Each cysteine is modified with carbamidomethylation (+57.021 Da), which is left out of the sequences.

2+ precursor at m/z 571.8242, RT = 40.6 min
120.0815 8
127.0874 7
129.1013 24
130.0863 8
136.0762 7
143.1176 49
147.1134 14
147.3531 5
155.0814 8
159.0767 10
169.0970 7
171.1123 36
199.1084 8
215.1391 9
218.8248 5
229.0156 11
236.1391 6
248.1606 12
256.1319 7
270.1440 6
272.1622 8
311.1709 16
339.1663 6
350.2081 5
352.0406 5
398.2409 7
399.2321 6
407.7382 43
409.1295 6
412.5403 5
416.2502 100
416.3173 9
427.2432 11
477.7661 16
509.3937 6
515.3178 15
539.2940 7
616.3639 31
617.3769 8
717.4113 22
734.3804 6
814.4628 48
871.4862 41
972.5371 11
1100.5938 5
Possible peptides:
1. GLTGPTTVPATK (99%)
Chemical formula: C50H87N13O17 | Calculated mass: 1141.6343 Da | Explained intensity: 83% | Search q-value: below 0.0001 | Organism: Homo sapiens | Measured neutral mass: 1141.634 Da
Fragment ions: 147.1134 (y1), 248.1606 (y2), 416.2502 (y4), 515.3178 (y5), 616.3639 (y6), 717.4113 (y7), 814.4628 (y8), 407.7382 (y8^2), 871.4862 (y9), 972.5371 (y10), 171.1123 (b2), 272.1622 (b3), 129.1013 (y1-H2O), 130.0863 (y1-NH3), 398.2409 (y4-H2O), 350.2081 (y7-H2O^2), 427.2432 (y9-H2O^2), 477.7661 (y10-H2O^2), 311.1709 (b4-H2O), 143.1176 (a2), 127.0874 (int. GP-CO), 155.0814 (int. GP), 159.0767 (int. TG), 169.0970 (int. PA), 199.1084 (int. PT), 215.1391 (int. LT), 270.1440 (int. PAT)

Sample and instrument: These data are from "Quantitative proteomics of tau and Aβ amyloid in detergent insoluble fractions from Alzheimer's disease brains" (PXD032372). The sample was sourced from Homo sapiens. Recorded for this sample: material: frontal cortex; clinical group: Alzheimer's disease. The digest was prepared with trypsin. Precursors were fragmented using HCD; instrument: Orbitrap Eclipse.